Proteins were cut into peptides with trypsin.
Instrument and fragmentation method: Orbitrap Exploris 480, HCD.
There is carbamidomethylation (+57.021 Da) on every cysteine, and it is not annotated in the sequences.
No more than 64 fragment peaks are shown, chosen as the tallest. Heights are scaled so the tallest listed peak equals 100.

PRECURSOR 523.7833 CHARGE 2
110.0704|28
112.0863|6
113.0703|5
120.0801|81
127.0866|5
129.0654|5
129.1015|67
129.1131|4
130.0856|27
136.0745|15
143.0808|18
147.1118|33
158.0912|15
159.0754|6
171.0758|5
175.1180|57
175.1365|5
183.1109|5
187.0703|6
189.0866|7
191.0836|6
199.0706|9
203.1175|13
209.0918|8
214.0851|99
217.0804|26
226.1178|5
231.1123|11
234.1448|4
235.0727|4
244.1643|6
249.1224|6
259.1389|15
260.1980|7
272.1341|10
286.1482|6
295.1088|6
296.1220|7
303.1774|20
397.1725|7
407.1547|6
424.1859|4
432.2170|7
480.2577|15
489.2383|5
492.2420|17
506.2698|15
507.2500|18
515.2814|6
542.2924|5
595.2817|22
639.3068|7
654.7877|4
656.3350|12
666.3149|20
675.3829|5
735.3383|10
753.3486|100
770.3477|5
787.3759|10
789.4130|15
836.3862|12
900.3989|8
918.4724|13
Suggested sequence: KENAVNMIK
Assignment confidence: 90%
Error: -6.7 ppm
Matched intensity: 21%
Backbone bonds with an ion: 7 of 8
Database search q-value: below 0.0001
Observed mass: 1045.552 Da
Order taken from the database: A4-V5
Labelled peaks: 129.1015 y1-18 | 130.0856 y1-17 | 147.1118 y1 | 260.1980 y2 | 515.2814 precursor-17^2+ | 542.2924 b5 | 639.3068 b6-17 | 656.3350 b6 | 675.3829 y6 | 770.3477 b7-17 | 787.3759 b7 | 789.4130 y7 | 918.4724 y8